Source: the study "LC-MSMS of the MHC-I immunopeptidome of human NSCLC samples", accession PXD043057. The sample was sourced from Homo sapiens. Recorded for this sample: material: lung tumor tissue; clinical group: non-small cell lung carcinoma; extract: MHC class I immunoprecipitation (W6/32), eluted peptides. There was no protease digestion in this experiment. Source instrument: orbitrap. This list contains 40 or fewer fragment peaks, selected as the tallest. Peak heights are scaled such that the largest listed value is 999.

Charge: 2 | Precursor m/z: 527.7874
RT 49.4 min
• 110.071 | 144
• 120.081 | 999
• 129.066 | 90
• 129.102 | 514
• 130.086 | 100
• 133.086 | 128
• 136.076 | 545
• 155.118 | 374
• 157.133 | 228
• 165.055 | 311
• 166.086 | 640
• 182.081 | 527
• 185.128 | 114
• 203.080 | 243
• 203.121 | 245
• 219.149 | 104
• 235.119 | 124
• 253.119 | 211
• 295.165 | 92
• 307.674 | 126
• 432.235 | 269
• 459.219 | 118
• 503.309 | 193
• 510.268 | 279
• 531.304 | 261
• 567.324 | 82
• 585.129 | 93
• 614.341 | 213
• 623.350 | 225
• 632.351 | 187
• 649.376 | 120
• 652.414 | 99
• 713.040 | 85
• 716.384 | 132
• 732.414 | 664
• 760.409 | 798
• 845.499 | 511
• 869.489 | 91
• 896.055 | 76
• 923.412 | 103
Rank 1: RQFVTQLY (confident)
PTMs: none | Formula: C49H75N13O13 | Calculated monoisotopic mass: 1053.5607 Da | Mass error: -0.5 ppm | Intensity explained: 47% | Cleavages seen: 5 of 7 | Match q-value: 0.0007 | Protein's organism: Homo sapiens | Neutral mass: 1053.560 Da | Order not fixed by the main ion series: R1-F3
Annotated peaks:
120.081  imm. F
760.409  b(6)
732.414  a(6)
136.076  imm. Y
182.081  y(1)
432.235  b(3)
531.304  b(4)
614.341  b(5)-H2O
503.309  a(4)
632.351  b(5)
307.674  b(5)-H2O++
295.165  y(2)